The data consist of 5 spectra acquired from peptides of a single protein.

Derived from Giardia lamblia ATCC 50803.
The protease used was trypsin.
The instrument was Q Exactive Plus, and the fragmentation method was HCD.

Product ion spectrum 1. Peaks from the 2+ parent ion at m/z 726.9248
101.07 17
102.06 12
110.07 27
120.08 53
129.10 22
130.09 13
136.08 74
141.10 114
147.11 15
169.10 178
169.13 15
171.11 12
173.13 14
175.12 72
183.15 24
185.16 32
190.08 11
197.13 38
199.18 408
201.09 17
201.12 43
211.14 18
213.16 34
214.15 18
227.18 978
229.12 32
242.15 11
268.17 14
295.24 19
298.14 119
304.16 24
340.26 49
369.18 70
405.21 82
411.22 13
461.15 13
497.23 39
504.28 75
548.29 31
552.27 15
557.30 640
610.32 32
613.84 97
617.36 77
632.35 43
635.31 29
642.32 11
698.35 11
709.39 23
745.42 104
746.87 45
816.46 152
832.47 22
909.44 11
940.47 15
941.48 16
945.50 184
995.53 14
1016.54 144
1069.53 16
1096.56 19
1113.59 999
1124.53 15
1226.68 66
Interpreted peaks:
101.07,immonium Q
102.06,immonium E
141.10,internal PA-28
169.10,internal PA
173.13,internal VT-28
175.12,y1
183.15,internal IP-28
185.16,internal LV-28
199.18,a2
201.09,internal AE
201.12,internal VT
211.14,internal IP
213.16,internal LV
214.15,internal QL-28
227.18,b2
242.15,internal QL
298.14,internal PAE
304.16,y2
340.26,b3
369.18,internal PAEA
405.21,y3
411.22,internal IPAE
497.23,internal PAEAQ
504.28,y4
548.29,y10-18^2+
557.30,y10^2+
610.32,internal PAEAQL
613.84,y11^2+
617.36,y5
745.42,y6
816.46,y7
945.50,y8
1016.54,y9
1096.56,y10-17
1113.59,y10
1226.68,y11
First choice: ILIPAEAQLVTER [99%]

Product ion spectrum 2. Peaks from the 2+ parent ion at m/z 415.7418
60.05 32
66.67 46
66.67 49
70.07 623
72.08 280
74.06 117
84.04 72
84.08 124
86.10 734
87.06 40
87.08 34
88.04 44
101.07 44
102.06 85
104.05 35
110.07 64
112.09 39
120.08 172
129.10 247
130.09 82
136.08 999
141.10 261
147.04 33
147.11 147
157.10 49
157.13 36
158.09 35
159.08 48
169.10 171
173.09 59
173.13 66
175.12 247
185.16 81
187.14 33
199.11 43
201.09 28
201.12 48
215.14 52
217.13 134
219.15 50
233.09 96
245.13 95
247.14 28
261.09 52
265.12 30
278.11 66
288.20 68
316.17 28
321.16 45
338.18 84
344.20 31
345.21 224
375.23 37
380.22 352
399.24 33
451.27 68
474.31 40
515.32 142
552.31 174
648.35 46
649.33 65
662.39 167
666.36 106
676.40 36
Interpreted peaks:
70.07,immonium P
72.08,immonium V
74.06,immonium T
84.08,immonium K-17
120.08,immonium F
129.10,y1-18
130.09,y1-17
141.10,a2
147.11,y1
169.10,b2
316.17,b3
344.20,internal PFV
345.21,y3
380.22,y7^2+
515.32,y5
662.39,y6
666.36,b7-18
First choice: APFVAPTK [98%]

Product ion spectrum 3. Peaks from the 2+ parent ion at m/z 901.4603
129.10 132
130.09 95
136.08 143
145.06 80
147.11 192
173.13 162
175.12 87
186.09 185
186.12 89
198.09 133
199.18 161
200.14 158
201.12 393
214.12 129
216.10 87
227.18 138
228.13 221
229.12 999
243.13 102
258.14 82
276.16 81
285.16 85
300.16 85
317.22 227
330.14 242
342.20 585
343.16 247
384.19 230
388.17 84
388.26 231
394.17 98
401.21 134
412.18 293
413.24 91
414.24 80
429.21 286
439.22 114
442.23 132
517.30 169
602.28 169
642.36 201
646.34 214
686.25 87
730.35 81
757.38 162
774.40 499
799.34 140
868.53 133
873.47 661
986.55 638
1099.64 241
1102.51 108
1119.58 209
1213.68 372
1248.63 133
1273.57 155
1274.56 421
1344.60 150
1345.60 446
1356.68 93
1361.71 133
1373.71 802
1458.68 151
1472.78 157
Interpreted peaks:
129.10,y1-18
130.09,y1-17
145.06,b2
147.11,y1
186.09,internal AN
186.12,internal NV-28
198.09,b3-18
199.18,internal LL-28
200.14,internal NL-28
214.12,internal NV
216.10,b3
227.18,internal LL
228.13,internal NL
285.16,internal ANV
317.22,y3
330.14,b4
388.17,internal C[Carbamidomethyl]NL
388.26,y4
401.21,a5
412.18,b5-17
429.21,b5
517.30,y5
646.34,y6
686.25,b7-17
757.38,y7-17
774.40,y7
799.34,b8-17
873.47,y8
986.55,y9
1099.64,y10
1213.68,y11
1356.68,y12-17
1373.71,y12
1472.78,y13
First choice: GSANVC[Carbamidomethyl]NLLVQEEAGLK [99%]
Another precursor seems to contribute: VELLAGDEELQYYEK, charge 2, m/z 899.94; its peaks: b2 229.12, y2 276.16, b3 342.20, y3 439.22, y4 602.28, y5 730.35, y10 1273.57, y11 1344.60

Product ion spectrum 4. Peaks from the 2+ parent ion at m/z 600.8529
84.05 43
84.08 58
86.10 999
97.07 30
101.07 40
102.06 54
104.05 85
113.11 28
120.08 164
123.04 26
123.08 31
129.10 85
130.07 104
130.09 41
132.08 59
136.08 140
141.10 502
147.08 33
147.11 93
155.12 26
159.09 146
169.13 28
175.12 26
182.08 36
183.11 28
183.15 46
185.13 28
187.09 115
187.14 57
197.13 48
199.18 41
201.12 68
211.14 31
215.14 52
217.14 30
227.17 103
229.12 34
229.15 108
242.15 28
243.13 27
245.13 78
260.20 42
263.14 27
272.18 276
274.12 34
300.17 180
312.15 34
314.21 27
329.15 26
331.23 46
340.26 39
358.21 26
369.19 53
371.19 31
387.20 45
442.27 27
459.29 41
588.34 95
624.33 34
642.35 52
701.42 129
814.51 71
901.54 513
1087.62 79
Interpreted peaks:
84.05,immonium E-18
84.08,immonium K-17
86.10,immonium L/I
101.07,immonium Q
102.06,immonium E
129.10,y1-18
130.09,y1-17
147.11,y1
159.09,immonium W
183.11,internal SL-18
185.13,internal AL
199.18,internal LL-28
201.12,internal SL
215.14,internal LE-28
227.17,internal LL
243.13,internal LE
260.20,y2
272.18,a2
274.12,internal WS
300.17,b2
314.21,y3-17
329.15,internal EQA
331.23,y3
369.19,b3-18
371.19,internal LEQ
387.20,b3
442.27,y4-17
459.29,y4
588.34,y5
701.42,y6
814.51,y7
901.54,y8
1087.62,y9
First choice: IWSLLEQALK [99%]

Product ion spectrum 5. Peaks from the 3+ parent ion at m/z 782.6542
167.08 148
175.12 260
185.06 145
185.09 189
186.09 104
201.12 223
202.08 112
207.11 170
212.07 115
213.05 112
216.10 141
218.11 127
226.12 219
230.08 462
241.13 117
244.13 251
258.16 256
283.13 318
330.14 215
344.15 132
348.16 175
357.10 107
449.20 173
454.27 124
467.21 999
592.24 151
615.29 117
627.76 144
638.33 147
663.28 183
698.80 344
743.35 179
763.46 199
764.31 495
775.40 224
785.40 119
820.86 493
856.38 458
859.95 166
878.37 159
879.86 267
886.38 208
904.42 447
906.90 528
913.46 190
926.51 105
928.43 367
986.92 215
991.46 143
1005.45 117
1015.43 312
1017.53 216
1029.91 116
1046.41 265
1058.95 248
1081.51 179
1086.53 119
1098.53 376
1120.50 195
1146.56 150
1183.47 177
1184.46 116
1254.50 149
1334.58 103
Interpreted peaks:
175.12,y1
202.08,a2
212.07,b2-18
213.05,b2-17
230.08,b2
357.10,b4-17
592.24,y9^2+
627.76,y10^2+
663.28,y11^2+
698.80,y12^2+
764.31,y13^2+
820.86,y14^2+
856.38,y15^2+
886.38,y7
906.90,y16^2+
986.92,y17^2+
1015.43,y18^2+
1046.41,y8
1058.95,y19^2+
1183.47,y9
1254.50,y10
First choice: DNSGC[Carbamidomethyl]TALMAAAHC[Carbamidomethyl]GHEEVC[Carbamidomethyl]R [99%]

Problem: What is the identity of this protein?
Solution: Kinase, NEK (GL50803_0016824, A8BFX3, Giardia intestinalis).

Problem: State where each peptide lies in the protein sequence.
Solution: IWSLLEQALK (120-129), APFVAPTK (234-241), ILIPAEAQLVTER (469-481), GSANVCNLLVQEEAGLK (692-708), DNSGCTALMAAAHCGHEEVCR (709-729).

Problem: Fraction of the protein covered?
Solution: Sequence coverage: 69/823 residues, 8%.